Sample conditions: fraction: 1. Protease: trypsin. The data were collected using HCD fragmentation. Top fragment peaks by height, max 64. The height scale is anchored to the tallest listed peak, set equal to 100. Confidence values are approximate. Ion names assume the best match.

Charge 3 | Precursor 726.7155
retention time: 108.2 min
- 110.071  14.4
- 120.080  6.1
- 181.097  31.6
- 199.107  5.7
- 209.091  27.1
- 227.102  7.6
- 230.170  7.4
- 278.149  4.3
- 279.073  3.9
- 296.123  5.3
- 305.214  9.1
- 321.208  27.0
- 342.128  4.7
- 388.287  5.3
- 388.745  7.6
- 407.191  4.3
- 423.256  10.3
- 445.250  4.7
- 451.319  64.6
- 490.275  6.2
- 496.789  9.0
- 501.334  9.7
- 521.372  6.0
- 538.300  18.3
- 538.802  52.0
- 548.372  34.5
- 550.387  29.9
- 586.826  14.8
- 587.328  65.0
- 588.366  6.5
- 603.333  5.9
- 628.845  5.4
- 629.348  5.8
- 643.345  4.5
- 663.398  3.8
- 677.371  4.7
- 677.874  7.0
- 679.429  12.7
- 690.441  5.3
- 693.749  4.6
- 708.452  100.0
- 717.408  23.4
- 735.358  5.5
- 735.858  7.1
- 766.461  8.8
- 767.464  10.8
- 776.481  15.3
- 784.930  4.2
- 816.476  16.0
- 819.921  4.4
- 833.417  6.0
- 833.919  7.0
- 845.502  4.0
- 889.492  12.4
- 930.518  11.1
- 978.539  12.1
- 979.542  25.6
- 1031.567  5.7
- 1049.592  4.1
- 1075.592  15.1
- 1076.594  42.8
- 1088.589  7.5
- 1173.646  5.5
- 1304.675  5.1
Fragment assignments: 120.08 (imm F), 305.21 (whole tag), 388.75 (y4++), 423.26 (y5-H3PO4++), 451.32 (y1), 496.79 (y6-H3PO4++), 501.33 (b2), 550.39 (y2), 588.37 (b3), 679.43 (y3), 717.41 (b4), 776.48 (y4), 816.48 (b5), 845.50 (y5-H3PO4), 930.52 (b6), 1031.57 (b7), 1049.59 (y7-H3PO4), 1088.59 (b8), 1304.68 (b10-H3PO4)
Call: (+304.21)-PVSEVNTGFS(+79.97)PEVK(+304.21) (confident)
Molecular formula: C82[13C]14H155N18[15N]4O32P | Mass error: -0.9 ppm | Matched intensity: 28% | Backbone bonds with an ion: 11 of 13 | Observed mass: 2177.125 Da | Cleavage: one end was not made by the enzyme | Residues the ladder does not order: P1-V2, F9-S10